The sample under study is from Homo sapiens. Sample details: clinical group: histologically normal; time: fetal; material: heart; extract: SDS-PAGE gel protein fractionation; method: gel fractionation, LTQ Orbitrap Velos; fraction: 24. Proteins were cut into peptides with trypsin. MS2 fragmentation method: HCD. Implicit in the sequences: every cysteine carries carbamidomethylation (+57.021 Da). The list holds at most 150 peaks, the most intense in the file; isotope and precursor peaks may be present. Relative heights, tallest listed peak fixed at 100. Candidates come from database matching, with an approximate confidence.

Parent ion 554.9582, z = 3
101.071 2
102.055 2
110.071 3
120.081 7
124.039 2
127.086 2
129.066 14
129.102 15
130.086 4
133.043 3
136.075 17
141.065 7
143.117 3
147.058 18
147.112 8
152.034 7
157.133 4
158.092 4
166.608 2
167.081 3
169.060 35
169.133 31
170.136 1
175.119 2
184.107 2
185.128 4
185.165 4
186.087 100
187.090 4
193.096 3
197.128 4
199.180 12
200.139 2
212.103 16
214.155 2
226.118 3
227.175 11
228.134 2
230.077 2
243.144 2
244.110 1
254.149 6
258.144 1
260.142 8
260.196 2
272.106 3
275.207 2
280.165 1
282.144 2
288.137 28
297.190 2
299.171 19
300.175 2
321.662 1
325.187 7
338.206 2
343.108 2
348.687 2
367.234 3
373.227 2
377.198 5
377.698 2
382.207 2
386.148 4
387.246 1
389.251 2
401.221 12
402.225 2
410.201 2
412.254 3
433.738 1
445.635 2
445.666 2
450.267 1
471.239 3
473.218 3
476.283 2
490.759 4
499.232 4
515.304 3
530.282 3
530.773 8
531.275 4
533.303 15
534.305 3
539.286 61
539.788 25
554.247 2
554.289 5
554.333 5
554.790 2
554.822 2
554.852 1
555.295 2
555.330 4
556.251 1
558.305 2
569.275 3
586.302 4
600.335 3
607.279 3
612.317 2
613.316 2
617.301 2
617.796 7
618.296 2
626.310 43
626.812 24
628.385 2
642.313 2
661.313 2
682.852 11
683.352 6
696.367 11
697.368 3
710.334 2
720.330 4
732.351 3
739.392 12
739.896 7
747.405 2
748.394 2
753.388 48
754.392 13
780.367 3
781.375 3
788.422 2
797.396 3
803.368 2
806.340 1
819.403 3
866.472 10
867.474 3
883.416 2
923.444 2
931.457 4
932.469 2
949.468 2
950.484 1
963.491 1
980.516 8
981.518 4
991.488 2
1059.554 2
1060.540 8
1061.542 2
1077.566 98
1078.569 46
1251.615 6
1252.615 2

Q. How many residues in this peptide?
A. Length: 15 residues.

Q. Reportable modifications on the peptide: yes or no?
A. Yes. Modification(s): carbamylation on the N-terminus.

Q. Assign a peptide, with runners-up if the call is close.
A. [Carbamyl]-GQILMPNIGYGSNKK (almost certain)

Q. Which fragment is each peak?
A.
147.112	y1
275.207	y2
389.251	y3
476.283	y4
533.303	y5
696.367	y6
348.687	y6(2+)
753.388	y7
377.198	y7(2+)
866.472	y8
433.738	y8(2+)
980.516	y9
490.759	y9(2+)
1077.566	y10
539.286	y10(2+)
586.302	b5
797.396	b7
129.102	y1-H2O
130.086	y1-NH3
963.491	y9-NH3
1059.554	y10-H2O
1060.540	y10-NH3
530.282	y10-H2O(2+)
530.773	y10-NH3(2+)
569.275	b5-NH3
780.367	b7-NH3
950.484	b9-NH3
558.305	a5
325.187	PNI internal
382.207	PNIG internal
101.071	imm(Q)
136.075	imm(Y)
377.698	y7(2+) M+1
531.275	y10-NH3(2+) M+1
534.305	y5 M+1
539.788	y10(2+) M+1
697.368	y6 M+1
754.392	y7 M+1
867.474	y8 M+1
981.518	y9 M+1
1061.542	y10-NH3 M+1
1078.569	y10 M+1

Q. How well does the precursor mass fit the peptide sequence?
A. The calculated value is m/z 554.9593, and the resulting error is -1.9 ppm.

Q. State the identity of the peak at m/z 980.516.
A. The signal at m/z 980.516 corresponds to y9, namely the last 9 residues (NIGYGSNKK), charge 1+.

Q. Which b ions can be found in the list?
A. b5 and b7.

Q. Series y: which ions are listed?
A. y1, y2, y3, y4, y5, y6, y7, y8, y9 and y10.